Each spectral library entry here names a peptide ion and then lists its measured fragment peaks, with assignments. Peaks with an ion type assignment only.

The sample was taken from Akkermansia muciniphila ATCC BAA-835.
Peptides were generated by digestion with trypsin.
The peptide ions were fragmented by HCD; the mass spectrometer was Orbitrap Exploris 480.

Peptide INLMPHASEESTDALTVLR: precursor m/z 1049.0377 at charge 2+
<peaks>
	110.071 : 26 "imm. H"
	175.119 : 71 "y1"
	200.140 : 21 "a2"
	207.124 : 51 "int PH-CO"
	209.103 : 22 "int HA"
	228.134 : 460 "b2"
	235.119 : 251 "int PH"
	288.204 : 30 "y2"
	306.156 : 56 "int PHA"
	341.218 : 664 "b3"
	359.173 : 40 "int NLM"
	387.270 : 23 "y3"
	444.264 : 31 "a4"
	472.257 : 64 "b4"
	488.321 : 57 "y4"
	522.228 : 30 "int PHASE"
	601.404 : 29 "y5"
	651.270 : 35 "int PHASEE"
	672.440 : 214 "y6"
	678.380 : 24 "a6"
	706.369 : 78 "b6"
	749.416 : 45 "a7"
	764.884 : 192 "y14 2+"
	777.408 : 113 "b7"
	787.469 : 29 "y7"
	804.407 : 95 "y15-H2O 2+"
	813.411 : 1000 "y15 2+"
	864.444 : 29 "b8"
	870.425 : 20 "y16-NH3 2+"
	878.933 : 92 "y16 2+"
	879.431 : 134 "y16 2+ isotope"
	888.514 : 27 "y8"
	935.474 : 41 "y17 2+"
	935.974 : 85 "y17 2+ isotope"
	975.548 : 118 "y9"
	992.494 : 37 "y18 2+"
	992.994 : 60 "y18 2+ isotope"
	993.484 : 50 "b9"
	1040.532 : 124 "p-NH3 2+"
	1104.589 : 100 "y10"
	1122.531 : 23 "b10"
	1233.633 : 92 "y11"
	1320.664 : 358 "y12"
	1391.702 : 299 "y13"
	1425.634 : 35 "b13"
	1528.759 : 77 "y14"
	1625.818 : 479 "y15"
</peaks>
Match probability: 99%